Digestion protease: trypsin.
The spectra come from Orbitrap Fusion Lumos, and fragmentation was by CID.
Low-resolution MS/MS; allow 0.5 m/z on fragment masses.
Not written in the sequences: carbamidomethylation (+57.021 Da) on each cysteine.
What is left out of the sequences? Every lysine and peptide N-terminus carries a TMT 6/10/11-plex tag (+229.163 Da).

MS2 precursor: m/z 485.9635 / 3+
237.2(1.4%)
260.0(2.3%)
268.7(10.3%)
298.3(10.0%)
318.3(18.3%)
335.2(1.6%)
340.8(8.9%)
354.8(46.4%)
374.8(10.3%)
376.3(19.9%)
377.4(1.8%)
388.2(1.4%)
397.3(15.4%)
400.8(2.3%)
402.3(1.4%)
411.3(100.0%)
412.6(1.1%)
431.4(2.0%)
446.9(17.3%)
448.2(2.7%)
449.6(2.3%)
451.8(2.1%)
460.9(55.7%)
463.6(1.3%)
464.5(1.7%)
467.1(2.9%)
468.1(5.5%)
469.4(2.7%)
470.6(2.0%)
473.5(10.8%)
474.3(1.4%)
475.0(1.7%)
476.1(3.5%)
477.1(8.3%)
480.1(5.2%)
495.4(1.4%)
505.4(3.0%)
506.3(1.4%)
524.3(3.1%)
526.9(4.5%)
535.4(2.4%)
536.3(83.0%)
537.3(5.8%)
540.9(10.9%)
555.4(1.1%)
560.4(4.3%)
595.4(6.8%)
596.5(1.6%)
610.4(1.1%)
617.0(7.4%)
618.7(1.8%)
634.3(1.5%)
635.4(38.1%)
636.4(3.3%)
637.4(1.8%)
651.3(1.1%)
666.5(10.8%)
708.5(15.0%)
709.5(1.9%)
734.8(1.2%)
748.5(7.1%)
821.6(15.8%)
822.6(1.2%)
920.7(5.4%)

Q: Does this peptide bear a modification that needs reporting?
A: No modification to report.

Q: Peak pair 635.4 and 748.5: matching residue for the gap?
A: The peaks are 113.1 apart, matching leucine or isoleucine (L/I) with residue mass 113.1.

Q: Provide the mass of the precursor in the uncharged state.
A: A neutral mass of 1454.869 Da follows from (m/z − 1.00728) × 3.

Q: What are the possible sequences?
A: IHDLLVCK (99%)

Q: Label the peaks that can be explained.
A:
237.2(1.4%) ?
260.0(2.3%) ?
268.7(10.3%) y2 2+
298.3(10.0%) b3 2+
318.3(18.3%) y3 2+
335.2(1.6%) ?
340.8(8.9%) ?
354.8(46.4%) b4 2+
374.8(10.3%) y4 2+
376.3(19.9%) y1
377.4(1.8%) y1 iso1
388.2(1.4%) ?
397.3(15.4%) ?
400.8(2.3%) ?
402.3(1.4%) ?
411.3(100.0%) b5 2+
412.6(1.1%) ?
431.4(2.0%) ?
446.9(17.3%) ?
448.2(2.7%) ?
449.6(2.3%) ?
451.8(2.1%) b6-H2O 2+
460.9(55.7%) b6 2+
463.6(1.3%) ?
464.5(1.7%) ?
467.1(2.9%) ?
468.1(5.5%) ?
469.4(2.7%) ?
470.6(2.0%) ?
473.5(10.8%) ?
474.3(1.4%) ?
475.0(1.7%) ?
476.1(3.5%) ?
477.1(8.3%) ?
480.1(5.2%) ?
495.4(1.4%) ?
505.4(3.0%) ?
506.3(1.4%) ?
524.3(3.1%) ?
526.9(4.5%) ?
535.4(2.4%) ?
536.3(83.0%) y2
537.3(5.8%) y2 iso1
540.9(10.9%) b7 2+
555.4(1.1%) ?
560.4(4.3%) ?
595.4(6.8%) b3
596.5(1.6%) b3 iso1
610.4(1.1%) ?
617.0(7.4%) ?
618.7(1.8%) ?
634.3(1.5%) ?
635.4(38.1%) y3
636.4(3.3%) y3 iso1
637.4(1.8%) ?
651.3(1.1%) ?
666.5(10.8%) ?
708.5(15.0%) b4
709.5(1.9%) b4 iso1
734.8(1.2%) ?
748.5(7.1%) y4
821.6(15.8%) b5
822.6(1.2%) b5 iso1
920.7(5.4%) b6

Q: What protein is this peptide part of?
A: Kinesin-like protein KIF14 (KIF14, Q15058), residues 502 to 509.